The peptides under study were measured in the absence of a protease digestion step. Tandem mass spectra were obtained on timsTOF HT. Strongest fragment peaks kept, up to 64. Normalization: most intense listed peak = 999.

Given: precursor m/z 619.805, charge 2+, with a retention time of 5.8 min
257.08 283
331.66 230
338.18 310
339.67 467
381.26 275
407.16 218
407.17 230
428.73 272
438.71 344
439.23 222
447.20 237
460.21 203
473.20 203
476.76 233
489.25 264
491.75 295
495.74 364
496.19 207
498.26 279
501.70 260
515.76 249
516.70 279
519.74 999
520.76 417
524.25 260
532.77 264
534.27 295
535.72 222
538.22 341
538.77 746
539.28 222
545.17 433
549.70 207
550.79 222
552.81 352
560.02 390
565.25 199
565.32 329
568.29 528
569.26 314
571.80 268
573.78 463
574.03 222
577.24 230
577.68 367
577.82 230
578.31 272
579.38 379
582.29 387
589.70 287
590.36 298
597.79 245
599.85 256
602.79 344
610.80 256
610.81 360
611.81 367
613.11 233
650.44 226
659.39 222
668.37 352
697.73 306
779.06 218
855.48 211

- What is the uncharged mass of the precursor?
  A neutral mass of 1237.595 Da follows from (m/z − 1.00728) × 2.

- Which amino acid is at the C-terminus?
  Glycine (G)

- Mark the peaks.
  m/z 519.74: y10++
m/z 538.77: b10++
m/z 668.37: b6
m/z 338.18: b3
m/z 428.73: b8++
m/z 610.80: precursor-H2O++
m/z 439.23: b4

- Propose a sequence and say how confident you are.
  SIHTKTTSGYSG
Certainty: very strong
Also possible: none

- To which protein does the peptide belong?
  Keratin, type II cytoskeletal 8 (Krt8, P11679), residues 416 to 427.

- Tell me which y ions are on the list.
  y10.